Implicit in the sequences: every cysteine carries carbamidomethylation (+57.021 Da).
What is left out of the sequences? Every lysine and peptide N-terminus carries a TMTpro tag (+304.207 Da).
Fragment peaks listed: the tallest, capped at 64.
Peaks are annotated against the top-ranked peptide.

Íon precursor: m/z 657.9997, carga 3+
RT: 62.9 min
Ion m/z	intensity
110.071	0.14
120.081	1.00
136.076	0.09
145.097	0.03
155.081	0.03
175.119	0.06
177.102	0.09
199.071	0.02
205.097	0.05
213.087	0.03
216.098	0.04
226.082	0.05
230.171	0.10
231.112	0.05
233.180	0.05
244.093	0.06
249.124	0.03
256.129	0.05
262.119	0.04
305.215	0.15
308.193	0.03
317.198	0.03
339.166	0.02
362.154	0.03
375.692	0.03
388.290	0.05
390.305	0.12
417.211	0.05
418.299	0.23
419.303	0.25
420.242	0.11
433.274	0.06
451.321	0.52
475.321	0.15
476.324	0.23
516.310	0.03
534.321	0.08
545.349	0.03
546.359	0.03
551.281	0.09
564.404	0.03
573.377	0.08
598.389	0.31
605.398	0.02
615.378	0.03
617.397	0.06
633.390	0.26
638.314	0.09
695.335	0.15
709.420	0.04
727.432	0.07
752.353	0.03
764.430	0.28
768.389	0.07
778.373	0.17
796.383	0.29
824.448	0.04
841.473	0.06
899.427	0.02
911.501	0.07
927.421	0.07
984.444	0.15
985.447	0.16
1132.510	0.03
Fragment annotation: y1 = 451.321, y2 = 598.389, y3 = 727.432, y4 = 841.473, b1 = 420.242, b2 = 551.281, b3 = 638.314, b4 = 695.335, b5 = 796.383, b6 = 927.421, b7 = 984.444, y3-H2O = 709.420, y4-NH3 = 824.448, b5-H2O = 778.373, a5 = 768.389, a6 = 899.427, int. GF-CO = 177.102, int. GF = 205.097, int. NE-CO = 216.098, int. NE-H2O = 226.082, int. NE = 244.093, int. FN = 262.119, imm(F) = 120.081, whole tag = 305.215, b7 isotope = 985.447
Suggested sequence: DMSGTMGFNEFK (confidence 99%)
Modified residues: only the fixed ones
Precursor mass error: +2.3 ppm
Backbone bonds with an ion: 11 of 11
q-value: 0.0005
Observed mass: 1970.977 Da

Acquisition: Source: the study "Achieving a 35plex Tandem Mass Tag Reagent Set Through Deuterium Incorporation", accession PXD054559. The sample under study is from Homo sapiens. Sample conditions: material: cells. Proteins were subjected to digestion with trypsin. Peptide fragmentation: HCD.